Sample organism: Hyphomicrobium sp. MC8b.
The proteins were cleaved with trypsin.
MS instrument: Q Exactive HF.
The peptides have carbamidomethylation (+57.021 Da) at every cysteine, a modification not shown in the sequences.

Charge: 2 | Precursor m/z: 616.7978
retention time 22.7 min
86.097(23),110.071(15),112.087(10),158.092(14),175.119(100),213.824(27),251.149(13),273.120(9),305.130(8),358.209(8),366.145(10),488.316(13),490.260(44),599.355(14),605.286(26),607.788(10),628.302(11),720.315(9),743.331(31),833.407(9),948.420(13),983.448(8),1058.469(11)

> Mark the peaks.
| m/z | ion |
|---|---|
| 175.119 | y1 +R |
| 490.260 | y4 +LSD |
| 605.286 | y5 +D |
| 720.315 | y6 +D |
| 833.407 | y7 +L |
| 948.420 | y8 +D |
| 628.302 | b5 |
| 743.331 | b6 +D |
| 1058.469 | b9 +LSD |
| 158.092 | y1-17 |
| 273.120 | y2-17 |
| 607.788 | precursor-18^2 |
| 86.097 | L/I immonium |
| 112.087 | R-17 immonium |

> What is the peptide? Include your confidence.
QRDLDDLSDR
Confidence in the match: firm

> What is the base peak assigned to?
m/z: 175.119 | Ion: y1 | Description: the last residue (R), charge 1+

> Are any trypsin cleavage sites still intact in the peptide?
Missed cleavages: 1; C-terminal to R2.

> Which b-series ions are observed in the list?
b5, b6 and b9.

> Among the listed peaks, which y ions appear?
y1, y4, y5, y6, y7 and y8.